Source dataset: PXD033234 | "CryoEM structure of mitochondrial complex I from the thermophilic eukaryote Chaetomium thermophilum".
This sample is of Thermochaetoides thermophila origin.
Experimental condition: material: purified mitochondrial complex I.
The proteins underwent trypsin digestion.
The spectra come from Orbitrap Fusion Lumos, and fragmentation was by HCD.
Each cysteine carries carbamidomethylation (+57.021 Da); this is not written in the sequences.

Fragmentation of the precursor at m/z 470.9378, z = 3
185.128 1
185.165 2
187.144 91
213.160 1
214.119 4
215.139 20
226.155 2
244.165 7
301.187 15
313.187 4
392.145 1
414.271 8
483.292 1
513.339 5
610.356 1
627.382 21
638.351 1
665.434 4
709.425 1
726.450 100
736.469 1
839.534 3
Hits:
1. IAFEDVAPPKVPK (prob. 90%)
Modified residues: none
Calculated mass: 1409.7919 Da
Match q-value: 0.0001
Protein: Calcium-transporting ATPase (CTHT_0049840, G0SBD2)
Species: Chaetomium thermophilum
Neutral mass: 1409.792 Da
Order not fixed by the main ion series: I1-A2, F3-V6, P8-V11, P12-K13
Marked peaks: 185.128 [b2+], 226.155 [y2-H2O+], 244.165 [y2+], 665.434 [y6+], 736.469 [y7+]
Probably co-isolated: TIVNVLGPK, charge 2, m/z 470.80; its peaks: 215.139 [b2+], 301.187 [y3+], 414.271 [y4+], 513.339 [y5+], 627.382 [y6+], 726.450 [y7+], 839.534 [y8+]